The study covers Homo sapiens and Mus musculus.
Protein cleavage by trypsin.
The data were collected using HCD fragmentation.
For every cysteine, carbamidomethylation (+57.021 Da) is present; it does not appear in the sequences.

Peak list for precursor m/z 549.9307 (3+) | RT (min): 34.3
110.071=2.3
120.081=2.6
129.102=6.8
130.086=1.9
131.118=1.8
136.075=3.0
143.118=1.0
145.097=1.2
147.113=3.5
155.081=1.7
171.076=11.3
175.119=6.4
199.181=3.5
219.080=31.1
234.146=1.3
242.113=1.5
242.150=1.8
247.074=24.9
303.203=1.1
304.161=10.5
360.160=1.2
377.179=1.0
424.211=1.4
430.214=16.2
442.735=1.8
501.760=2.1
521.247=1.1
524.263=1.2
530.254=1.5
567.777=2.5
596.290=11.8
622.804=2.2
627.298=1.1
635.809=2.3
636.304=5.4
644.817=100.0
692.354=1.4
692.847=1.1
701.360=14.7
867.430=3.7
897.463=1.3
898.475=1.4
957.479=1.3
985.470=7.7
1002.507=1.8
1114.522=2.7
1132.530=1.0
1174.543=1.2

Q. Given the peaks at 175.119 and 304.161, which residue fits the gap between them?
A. Taking the difference yields 129.042, in agreement with glutamate (E), residue mass 129.043.

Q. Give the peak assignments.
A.
- y1, 175.119
- y2, 304.161
- y4, 530.254
- y7^2, 442.735
- y8^2, 524.263
- y9^2, 567.777
- y10^2, 596.290
- y11^2, 644.817
- y11^3, 430.214
- y12^2, 701.360
- b2, 247.074
- b3, 360.160
- y7-17, 867.430
- y10-17, 1174.543
- y11-18^2, 635.809
- y11-17^2, 636.304
- y12-18^2, 692.354
- y12-17^2, 692.847
- a2, 219.080
- internal PG, 155.081
- internal PGS, 242.113
- immonium Y, 136.075

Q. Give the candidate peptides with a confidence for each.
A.
  DMLPGSYPRTPEER (prob. 0.99)